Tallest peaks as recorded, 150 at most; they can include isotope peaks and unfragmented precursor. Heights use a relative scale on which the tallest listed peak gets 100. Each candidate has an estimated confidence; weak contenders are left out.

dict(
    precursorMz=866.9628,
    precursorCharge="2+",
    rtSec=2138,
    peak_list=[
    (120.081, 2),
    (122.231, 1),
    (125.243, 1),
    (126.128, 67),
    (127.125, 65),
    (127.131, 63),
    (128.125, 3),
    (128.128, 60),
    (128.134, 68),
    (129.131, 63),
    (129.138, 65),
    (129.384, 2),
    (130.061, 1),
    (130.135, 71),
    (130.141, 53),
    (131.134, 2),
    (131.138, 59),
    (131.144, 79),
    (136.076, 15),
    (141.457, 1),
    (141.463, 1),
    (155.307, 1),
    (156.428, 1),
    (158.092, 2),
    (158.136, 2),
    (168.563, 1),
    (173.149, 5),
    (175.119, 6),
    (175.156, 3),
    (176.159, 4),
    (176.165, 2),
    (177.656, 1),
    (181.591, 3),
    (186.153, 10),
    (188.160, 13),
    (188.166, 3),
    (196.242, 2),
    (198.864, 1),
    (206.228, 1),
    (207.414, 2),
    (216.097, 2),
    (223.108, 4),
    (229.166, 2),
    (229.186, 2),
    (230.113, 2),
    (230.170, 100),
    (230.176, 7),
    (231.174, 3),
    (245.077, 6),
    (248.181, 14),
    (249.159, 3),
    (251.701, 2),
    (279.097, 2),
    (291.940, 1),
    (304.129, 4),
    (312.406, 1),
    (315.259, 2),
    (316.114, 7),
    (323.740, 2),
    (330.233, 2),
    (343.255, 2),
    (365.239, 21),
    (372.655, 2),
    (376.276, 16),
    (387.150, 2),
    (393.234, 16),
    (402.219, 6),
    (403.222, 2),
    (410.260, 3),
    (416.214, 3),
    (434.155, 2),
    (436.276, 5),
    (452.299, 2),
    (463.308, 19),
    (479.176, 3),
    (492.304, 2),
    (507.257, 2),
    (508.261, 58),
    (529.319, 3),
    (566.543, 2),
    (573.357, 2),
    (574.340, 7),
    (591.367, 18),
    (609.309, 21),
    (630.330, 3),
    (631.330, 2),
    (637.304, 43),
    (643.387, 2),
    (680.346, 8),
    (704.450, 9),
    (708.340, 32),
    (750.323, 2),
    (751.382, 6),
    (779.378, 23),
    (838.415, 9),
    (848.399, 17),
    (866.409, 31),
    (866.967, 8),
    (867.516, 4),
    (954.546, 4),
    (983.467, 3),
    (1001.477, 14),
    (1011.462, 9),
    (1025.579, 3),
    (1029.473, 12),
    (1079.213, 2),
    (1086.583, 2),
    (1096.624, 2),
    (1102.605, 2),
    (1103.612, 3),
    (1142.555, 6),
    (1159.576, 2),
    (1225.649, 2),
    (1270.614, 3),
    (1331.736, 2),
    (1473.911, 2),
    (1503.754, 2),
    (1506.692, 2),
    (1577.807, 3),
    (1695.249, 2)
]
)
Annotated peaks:
126.128,reporter
127.125,reporter
127.131,reporter
128.125,reporter
128.128,reporter
128.134,reporter
129.131,reporter
129.138,reporter
130.135,reporter
130.141,reporter
131.134,reporter
131.138,reporter
131.144,reporter
136.076,imm Y
216.097,int(QS)
230.113,int(AAS)
230.170,whole tag
231.174,whole tag+i
245.077,int(DE)
316.114,int(DEA)
365.239,a1
376.276,y1
387.150,int(DEAA)
393.234,b1
463.308,y2
508.261,b2
573.357,y3-18
574.340,y3-17
591.367,y3
609.309,a3
637.304,b3
680.346,a4
704.450,y4
708.340,b4
751.382,a5
779.378,b5
848.399,b6-18
866.967,p^2
954.546,y6
1001.477,a7
1011.462,b7-18
1025.579,y7
1029.473,b7
1096.624,y8
1142.555,b8
1270.614,b9
Peptide: [+229.1629]-YDEAASYIQSK[+229.1629] (99%)
PTMs: a TMT 6/10/11-plex tag on the N-terminus and a TMT 6/10/11-plex tag on K11
Calculated monoisotopic mass: 1731.9085 Da
Cleavages seen: 9 of 10
Neutral mass: 1731.911 Da

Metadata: Biological source: Rattus norvegicus. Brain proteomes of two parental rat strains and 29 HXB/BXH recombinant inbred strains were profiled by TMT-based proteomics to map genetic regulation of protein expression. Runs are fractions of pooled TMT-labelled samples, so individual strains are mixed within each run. Enzyme used for proteolysis: trypsin. Acquired on Orbitrap Fusion with HCD.